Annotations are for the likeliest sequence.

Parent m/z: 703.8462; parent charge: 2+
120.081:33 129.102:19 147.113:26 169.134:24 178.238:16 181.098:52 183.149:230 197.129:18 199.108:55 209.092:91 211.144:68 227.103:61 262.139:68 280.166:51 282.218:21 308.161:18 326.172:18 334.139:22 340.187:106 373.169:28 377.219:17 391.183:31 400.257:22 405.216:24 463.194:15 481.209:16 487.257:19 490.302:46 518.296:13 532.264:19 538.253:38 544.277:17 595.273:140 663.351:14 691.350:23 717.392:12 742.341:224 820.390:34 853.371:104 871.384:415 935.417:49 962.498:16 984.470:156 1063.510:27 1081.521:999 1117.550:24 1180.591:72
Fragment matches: 120.08 [imm F], 129.10 [y1-H2O], 147.11 [y1], 169.13 [internal-PV-CO], 183.15 [internal-PI-CO], 197.13 [internal-PV], 199.11 [a2], 209.09 [b2-H2O], 211.14 [internal-PI], 227.10 [b2], 262.14 [y2], 308.16 [b3-H2O], 326.17 [b3], 334.14 [internal-EFG], 340.19 [internal-PIE], 373.17 [y3-H2O], 391.18 [y3], 405.22 [b4-H2O], 481.21 [internal-EFGF], 487.26 [internal-PIEF], 518.30 [b5-H2O], 532.26 [y9-H2O++], 538.25 [y4], 544.28 [internal-PIEFG], 595.27 [y5], 691.35 [internal-PIEFGF], 742.34 [y6], 853.37 [y7-H2O], 871.38 [y7], 984.47 [y8], 1063.51 [y9-H2O], 1081.52 [y9], 1180.59 [y10]
Matches:
#1 EPVPIEFGFEDK, probability 0.99
Modified residues: none; Calculated mass: 1405.6765 Da; Intensity explained: 89%; Bonds covered: 10 of 11; Protein match: Soluble interferon alpha/beta receptor OPG204 (LOC113493563, A0A7E5VGM3); Measured neutral mass: 1405.678 Da; Residues the ladder does not order: E1-P2

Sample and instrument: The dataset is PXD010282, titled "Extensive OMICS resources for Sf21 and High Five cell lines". The study's record names Spodoptera frugiperda and Trichoplusia ni. Experimental condition: strain: High Five; material: cells; extract: tryptic peptides, high pH reversed-phase prefractionated; method: MaxQuant Andromeda peak list, HCD FTMS. Digestion: trypsin. Where isotope peaks gave a fragment's charge, it was converted to its singly charged m/z.